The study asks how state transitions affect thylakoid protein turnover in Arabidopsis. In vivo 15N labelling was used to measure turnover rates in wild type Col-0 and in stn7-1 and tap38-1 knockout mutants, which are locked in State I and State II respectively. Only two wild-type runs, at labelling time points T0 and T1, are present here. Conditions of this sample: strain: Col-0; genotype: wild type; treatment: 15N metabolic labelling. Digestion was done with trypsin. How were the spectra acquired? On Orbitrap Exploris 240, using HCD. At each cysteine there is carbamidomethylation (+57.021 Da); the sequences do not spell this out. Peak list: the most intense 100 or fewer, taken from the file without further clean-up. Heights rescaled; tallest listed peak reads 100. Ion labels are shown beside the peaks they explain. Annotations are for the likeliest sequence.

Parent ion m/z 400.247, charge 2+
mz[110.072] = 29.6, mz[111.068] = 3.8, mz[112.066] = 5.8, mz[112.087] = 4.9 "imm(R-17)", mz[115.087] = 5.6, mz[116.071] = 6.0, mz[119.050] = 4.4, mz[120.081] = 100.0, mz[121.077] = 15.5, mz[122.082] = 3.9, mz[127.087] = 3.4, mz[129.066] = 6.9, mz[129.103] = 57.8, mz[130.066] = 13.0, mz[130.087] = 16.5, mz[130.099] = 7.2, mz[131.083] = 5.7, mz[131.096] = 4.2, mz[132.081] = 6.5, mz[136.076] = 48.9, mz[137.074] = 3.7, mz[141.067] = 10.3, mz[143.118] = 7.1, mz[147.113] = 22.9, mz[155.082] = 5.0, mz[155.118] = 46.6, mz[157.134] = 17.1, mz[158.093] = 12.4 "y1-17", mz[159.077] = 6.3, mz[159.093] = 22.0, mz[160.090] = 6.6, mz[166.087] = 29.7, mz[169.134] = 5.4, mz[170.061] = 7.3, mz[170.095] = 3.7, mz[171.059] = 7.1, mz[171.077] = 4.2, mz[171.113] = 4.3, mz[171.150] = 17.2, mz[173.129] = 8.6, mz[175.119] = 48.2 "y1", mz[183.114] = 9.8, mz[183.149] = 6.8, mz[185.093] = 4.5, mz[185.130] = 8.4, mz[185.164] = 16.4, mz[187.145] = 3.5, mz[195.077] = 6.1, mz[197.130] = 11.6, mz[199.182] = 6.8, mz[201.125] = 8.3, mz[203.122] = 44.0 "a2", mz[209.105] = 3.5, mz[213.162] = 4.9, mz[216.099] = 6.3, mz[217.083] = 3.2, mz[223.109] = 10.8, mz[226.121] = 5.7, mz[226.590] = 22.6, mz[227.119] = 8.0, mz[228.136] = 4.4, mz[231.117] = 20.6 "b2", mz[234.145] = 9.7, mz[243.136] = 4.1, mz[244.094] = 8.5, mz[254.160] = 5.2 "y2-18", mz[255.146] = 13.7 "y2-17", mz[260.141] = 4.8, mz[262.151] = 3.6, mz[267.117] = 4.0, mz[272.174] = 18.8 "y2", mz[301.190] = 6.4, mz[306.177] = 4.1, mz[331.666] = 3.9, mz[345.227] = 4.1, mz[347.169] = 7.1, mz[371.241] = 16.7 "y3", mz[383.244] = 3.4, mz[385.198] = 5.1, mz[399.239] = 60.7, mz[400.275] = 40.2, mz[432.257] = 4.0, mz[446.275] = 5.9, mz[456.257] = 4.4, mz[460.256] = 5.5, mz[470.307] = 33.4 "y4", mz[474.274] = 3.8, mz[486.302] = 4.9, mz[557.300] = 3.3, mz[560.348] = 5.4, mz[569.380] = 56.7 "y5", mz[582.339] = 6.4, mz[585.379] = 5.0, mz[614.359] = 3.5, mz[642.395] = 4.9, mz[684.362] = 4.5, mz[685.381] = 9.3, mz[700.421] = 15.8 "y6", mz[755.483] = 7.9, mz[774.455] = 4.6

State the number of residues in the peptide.
Its length is 7 residues.

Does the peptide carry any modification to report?
No modification to report.

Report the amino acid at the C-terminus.
The residue is arginine (R).

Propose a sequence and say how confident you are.
* VMVVVPR: 0.99

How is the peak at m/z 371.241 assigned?
The peak at m/z 371.241 belongs to y3, i.e. the last 3 residues (VPR), charge 1+.

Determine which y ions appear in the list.
y1, y2, y3, y4, y5 and y6.